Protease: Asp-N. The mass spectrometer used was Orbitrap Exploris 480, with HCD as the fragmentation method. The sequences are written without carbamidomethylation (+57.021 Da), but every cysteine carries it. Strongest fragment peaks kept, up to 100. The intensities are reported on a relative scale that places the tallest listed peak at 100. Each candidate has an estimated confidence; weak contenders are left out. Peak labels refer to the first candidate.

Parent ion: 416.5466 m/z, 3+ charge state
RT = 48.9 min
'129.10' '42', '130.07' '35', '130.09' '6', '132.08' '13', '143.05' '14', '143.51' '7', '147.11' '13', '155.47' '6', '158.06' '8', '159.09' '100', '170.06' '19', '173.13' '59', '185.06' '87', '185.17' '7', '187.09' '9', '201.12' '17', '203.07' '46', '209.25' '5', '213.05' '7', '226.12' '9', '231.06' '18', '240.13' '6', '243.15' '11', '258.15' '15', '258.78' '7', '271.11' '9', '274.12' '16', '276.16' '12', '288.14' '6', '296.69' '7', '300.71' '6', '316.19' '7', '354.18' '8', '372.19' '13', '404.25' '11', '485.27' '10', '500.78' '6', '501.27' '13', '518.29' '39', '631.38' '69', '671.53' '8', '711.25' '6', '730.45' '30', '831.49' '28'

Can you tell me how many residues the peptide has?
10 residues in total.

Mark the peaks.
147.11 is y(1), 276.16 is y(2), 404.25 is y(3), 518.29 is y(4), 631.38 is y(5), 316.19 is y(5)++, 730.45 is y(6), 831.49 is y(7), 231.06 is b(2), 129.10 is y(1)-H2O, 130.09 is y(1)-NH3, 258.15 is y(2)-H2O, 501.27 is y(4)-NH3, 500.78 is y(8)-NH3++, 213.05 is b(2)-H2O, 203.07 is a(2), 173.13 is internal TV-CO, 201.12 is internal TV, 243.15 is internal NK, 288.14 is internal WT, 354.18 is internal NKE-H2O, 372.19 is internal NKE, 485.27 is internal INKE, 159.09 is immonium W

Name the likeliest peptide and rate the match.
  DDWTVINKEK	0.99

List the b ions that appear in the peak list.
b2.